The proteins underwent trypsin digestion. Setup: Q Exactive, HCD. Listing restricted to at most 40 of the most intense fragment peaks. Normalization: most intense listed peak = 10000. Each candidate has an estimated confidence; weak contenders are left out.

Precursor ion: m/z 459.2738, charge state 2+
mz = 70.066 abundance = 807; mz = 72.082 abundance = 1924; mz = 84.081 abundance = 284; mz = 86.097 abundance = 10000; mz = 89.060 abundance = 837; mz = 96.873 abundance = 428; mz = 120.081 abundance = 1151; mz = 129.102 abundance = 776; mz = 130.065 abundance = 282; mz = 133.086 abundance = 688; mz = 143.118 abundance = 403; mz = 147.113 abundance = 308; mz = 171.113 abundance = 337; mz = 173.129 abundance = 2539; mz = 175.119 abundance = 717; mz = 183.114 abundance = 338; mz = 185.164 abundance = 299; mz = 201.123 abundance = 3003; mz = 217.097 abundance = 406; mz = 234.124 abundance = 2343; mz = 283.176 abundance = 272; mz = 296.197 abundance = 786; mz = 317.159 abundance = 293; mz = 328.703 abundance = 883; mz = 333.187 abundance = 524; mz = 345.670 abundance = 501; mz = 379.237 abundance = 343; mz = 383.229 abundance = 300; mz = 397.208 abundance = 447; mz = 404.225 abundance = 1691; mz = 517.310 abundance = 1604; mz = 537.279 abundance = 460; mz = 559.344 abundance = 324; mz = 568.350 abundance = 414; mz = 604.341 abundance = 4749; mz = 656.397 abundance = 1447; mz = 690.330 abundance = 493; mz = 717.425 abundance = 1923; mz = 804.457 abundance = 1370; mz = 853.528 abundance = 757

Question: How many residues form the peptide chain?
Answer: Length: 9 residues.

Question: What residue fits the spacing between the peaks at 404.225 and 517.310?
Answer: Taking the difference yields 113.085, in agreement with leucine or isoleucine (L/I), residue mass 113.084.

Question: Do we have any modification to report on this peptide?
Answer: None.

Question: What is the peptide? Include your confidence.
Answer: LSISLASAR
ID confidence: secure
Lower-ranked matches: none

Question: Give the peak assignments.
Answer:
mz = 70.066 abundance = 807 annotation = unassigned; mz = 72.082 abundance = 1924 annotation = unassigned; mz = 84.081 abundance = 284 annotation = unassigned; mz = 86.097 abundance = 10000 annotation = imm(L/I); mz = 89.060 abundance = 837 annotation = unassigned; mz = 96.873 abundance = 428 annotation = unassigned; mz = 120.081 abundance = 1151 annotation = unassigned; mz = 129.102 abundance = 776 annotation = unassigned; mz = 130.065 abundance = 282 annotation = unassigned; mz = 133.086 abundance = 688 annotation = unassigned; mz = 143.118 abundance = 403 annotation = unassigned; mz = 147.113 abundance = 308 annotation = unassigned; mz = 171.113 abundance = 337 annotation = unassigned; mz = 173.129 abundance = 2539 annotation = a2; mz = 175.119 abundance = 717 annotation = y1; mz = 183.114 abundance = 338 annotation = b2-H2O; mz = 185.164 abundance = 299 annotation = unassigned; mz = 201.123 abundance = 3003 annotation = b2; mz = 217.097 abundance = 406 annotation = unassigned; mz = 234.124 abundance = 2343 annotation = unassigned; mz = 283.176 abundance = 272 annotation = unassigned; mz = 296.197 abundance = 786 annotation = b3-H2O; mz = 317.159 abundance = 293 annotation = unassigned; mz = 328.703 abundance = 883 annotation = unassigned; mz = 333.187 abundance = 524 annotation = y3; mz = 345.670 abundance = 501 annotation = unassigned; mz = 379.237 abundance = 343 annotation = unassigned; mz = 383.229 abundance = 300 annotation = b4-H2O; mz = 397.208 abundance = 447 annotation = unassigned; mz = 404.225 abundance = 1691 annotation = y4; mz = 517.310 abundance = 1604 annotation = y5; mz = 537.279 abundance = 460 annotation = unassigned; mz = 559.344 abundance = 324 annotation = unassigned; mz = 568.350 abundance = 414 annotation = unassigned; mz = 604.341 abundance = 4749 annotation = y6; mz = 656.397 abundance = 1447 annotation = unassigned; mz = 690.330 abundance = 493 annotation = unassigned; mz = 717.425 abundance = 1923 annotation = y7; mz = 804.457 abundance = 1370 annotation = y8; mz = 853.528 abundance = 757 annotation = unassigned

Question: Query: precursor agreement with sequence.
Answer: Calculation gives m/z 459.2744, hence an error of -1.2 ppm.

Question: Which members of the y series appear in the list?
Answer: y1, y3, y4, y5, y6, y7 and y8.

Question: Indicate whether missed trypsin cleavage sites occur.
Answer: No site was missed.